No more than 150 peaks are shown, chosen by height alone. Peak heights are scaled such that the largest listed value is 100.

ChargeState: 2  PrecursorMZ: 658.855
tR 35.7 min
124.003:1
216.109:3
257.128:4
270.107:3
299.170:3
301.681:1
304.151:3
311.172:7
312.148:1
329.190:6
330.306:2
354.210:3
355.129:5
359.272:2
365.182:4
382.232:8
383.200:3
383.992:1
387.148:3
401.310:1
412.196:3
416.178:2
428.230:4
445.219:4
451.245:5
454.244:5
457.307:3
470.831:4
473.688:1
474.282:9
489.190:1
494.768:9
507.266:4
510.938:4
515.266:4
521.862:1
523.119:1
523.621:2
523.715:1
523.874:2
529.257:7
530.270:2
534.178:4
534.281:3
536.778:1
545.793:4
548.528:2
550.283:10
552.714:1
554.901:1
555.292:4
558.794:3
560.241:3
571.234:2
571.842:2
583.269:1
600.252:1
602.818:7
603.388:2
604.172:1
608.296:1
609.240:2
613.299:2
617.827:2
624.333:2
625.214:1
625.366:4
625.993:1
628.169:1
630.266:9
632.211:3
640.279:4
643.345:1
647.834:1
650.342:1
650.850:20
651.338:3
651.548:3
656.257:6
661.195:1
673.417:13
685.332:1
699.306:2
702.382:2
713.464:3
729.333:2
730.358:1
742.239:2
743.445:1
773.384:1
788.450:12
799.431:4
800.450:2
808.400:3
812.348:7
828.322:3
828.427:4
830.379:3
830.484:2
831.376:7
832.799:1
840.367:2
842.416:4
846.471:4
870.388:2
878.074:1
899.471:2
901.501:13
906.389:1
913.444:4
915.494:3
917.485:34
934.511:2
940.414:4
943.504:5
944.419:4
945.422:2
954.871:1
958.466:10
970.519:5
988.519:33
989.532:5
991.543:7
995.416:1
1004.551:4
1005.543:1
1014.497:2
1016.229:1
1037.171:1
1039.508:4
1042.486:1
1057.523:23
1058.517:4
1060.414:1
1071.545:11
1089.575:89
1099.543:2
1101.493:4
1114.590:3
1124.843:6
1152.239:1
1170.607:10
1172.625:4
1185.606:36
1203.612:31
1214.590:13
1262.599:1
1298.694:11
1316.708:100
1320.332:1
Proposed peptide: LNTAEDAKDVIK
Match confidence: firm, 99%
Molecular formula: C56H97N15O21; Theoretical neutral mass: 1315.6983 Da; Intensity explained: 55%; Cleavages seen: 10 of 11; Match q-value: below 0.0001; From protein: Ran GTPase-activating protein 1 (RANGAP1, P46060); Location: 32-43; Observed mass: 1315.695 Da
Ions assigned: y(3) 359.272, y(4) 474.282, y(6) 673.417, y(7) 788.450, y(8) 917.485, y(9) 988.519, y(9) 2+ 494.768, y(10) 1089.575, y(11) 1203.612, b(5) 529.257, b(9) 958.466, b(10) 1057.523, b(11) 1170.607, y(8)-H2O 899.471, y(9)-H2O 970.519, y(10)-H2O 1071.545, y(10)-NH3 2+ 536.778, y(11)-H2O 1185.606, b(3)-H2O 311.172, b(4)-NH3 383.200, b(10)-H2O 1039.508, parent-NH3 2+ 650.342, parent 1316.708, AEDA internal 387.148, NTAE internal 416.178, b(10) M+1 1058.517

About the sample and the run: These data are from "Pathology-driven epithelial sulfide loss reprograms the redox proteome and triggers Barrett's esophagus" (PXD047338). Sample organism: Homo sapiens. The sample: material: esophageal biopsy. Proteins were cut into peptides with trypsin. What were the spectra measured on? timsTOF Pro 2.